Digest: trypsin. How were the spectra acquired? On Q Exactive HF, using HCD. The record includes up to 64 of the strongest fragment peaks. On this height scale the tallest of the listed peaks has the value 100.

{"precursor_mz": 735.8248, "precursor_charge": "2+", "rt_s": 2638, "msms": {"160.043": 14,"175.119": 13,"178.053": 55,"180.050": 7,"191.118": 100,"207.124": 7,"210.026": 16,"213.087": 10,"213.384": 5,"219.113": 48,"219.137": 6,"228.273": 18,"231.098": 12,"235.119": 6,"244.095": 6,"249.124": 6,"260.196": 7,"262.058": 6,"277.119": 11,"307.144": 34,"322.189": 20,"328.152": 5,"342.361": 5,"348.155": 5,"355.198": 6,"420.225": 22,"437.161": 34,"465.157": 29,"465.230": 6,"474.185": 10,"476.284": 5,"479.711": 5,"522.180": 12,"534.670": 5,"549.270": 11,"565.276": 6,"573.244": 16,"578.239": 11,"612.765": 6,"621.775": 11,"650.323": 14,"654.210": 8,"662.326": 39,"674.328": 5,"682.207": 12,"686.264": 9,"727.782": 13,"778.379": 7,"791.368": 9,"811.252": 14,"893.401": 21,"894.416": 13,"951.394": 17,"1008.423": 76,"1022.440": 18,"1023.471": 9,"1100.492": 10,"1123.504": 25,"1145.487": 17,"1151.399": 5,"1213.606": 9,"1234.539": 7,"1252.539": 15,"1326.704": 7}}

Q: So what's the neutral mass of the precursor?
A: Subtract 1.00728 from the m/z and multiply the result by 2: 1469.635 Da.

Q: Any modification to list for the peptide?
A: Affirmative: carbamidomethylation on C11.

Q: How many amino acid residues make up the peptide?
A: The peptide has 12 residues.

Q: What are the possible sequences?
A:
  AFETEDQTEIC[Carbamidomethyl]K | 99%

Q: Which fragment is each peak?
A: 307.14 y2 | 420.23 y3 | 549.27 y4 | 650.32 y5 | 778.38 y6 | 893.40 y7 | 1022.44 y8 | 1123.50 y9 | 1252.54 y10 | 219.11 b2 | 348.16 b3 | 578.24 b5 | 1234.54 y10-H2O | 191.12 a2 | 474.19 internal TEDQ

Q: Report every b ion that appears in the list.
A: b2, b3 and b5.